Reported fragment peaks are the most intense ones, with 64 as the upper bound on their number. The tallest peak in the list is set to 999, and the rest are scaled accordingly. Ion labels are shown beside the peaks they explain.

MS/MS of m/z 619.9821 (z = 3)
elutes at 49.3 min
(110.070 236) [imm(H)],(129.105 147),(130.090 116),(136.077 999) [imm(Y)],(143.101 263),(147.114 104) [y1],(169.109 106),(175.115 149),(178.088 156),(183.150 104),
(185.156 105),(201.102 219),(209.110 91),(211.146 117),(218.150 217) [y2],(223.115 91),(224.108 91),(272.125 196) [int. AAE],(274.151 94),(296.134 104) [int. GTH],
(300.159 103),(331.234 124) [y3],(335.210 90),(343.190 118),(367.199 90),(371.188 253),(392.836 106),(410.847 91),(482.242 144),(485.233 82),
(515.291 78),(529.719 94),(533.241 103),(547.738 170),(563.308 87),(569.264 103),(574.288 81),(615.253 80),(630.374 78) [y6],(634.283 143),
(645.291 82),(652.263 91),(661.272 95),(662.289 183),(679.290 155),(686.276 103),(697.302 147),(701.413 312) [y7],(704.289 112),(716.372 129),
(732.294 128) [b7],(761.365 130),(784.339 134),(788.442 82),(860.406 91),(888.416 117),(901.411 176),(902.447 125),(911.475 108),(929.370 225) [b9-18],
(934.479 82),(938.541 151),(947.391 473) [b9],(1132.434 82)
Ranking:
1) YSDGTHATNPLAAEVIAK (prob. 0.90)
Monoisotopic mass: 1856.9268 Da; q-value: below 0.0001; Protein: Mycoredoxin 1 (mrx1, P0DKS9); Measured neutral mass: 1856.924 Da; Residues whose order the peaks leave open: Y1-A7, T8-N9, P10-L11, A13-V15

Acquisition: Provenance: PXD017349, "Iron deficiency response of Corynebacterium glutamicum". Taxonomy: Corynebacterium glutamicum ATCC 13032. The digestion used trypsin. Instrument | TripleTOF 6600.